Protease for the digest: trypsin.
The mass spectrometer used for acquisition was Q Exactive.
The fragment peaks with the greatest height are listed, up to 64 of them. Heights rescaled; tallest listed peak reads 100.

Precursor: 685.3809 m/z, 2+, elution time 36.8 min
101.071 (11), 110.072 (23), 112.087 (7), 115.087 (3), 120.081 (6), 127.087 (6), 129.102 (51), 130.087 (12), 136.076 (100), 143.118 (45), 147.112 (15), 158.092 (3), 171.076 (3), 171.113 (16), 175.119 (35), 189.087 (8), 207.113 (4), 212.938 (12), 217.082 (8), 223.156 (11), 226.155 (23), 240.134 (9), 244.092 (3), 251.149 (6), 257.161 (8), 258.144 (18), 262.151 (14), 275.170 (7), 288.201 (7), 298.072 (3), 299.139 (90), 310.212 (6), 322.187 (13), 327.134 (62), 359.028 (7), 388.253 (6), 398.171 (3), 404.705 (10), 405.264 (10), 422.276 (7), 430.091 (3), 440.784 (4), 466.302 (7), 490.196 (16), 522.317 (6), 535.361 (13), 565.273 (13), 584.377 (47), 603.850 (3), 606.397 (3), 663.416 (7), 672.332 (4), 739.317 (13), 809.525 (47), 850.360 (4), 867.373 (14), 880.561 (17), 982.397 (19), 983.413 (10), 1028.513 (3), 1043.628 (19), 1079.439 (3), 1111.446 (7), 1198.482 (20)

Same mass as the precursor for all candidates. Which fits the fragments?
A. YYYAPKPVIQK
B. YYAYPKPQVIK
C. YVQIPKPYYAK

Result: A, YYYAPKPVIQK. Matched b and y ions stand at 13 for A, 9 for B and 2 for C.

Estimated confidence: 99%
Fragment ions:
| m/z | ion |
|---|---|
| 101.07 | Imm-Q |
| 129.10 | y1-H2O |
| 130.09 | y1-NH3 |
| 136.08 | Imm-Y |
| 147.11 | y1 |
| 226.16 | internal PK |
| 257.16 | y2-H2O |
| 258.14 | y2-NH3 |
| 275.17 | y2 |
| 299.14 | a2 |
| 310.21 | internal PVI |
| 327.13 | b2 |
| 388.25 | y3 |
| 398.17 | internal YYA |
| 405.26 | y7²⁺ |
| 422.28 | internal PKPV |
| 440.78 | y8²⁺ |
| 490.20 | b3 |
| 522.32 | y9²⁺ |
| 535.36 | internal PKPVI |
| 584.38 | y5 |
| 603.85 | y10²⁺ |
| 663.42 | internal PKPVIQ |
| 809.53 | y7 |
| 880.56 | y8 |
| 1043.63 | y9 |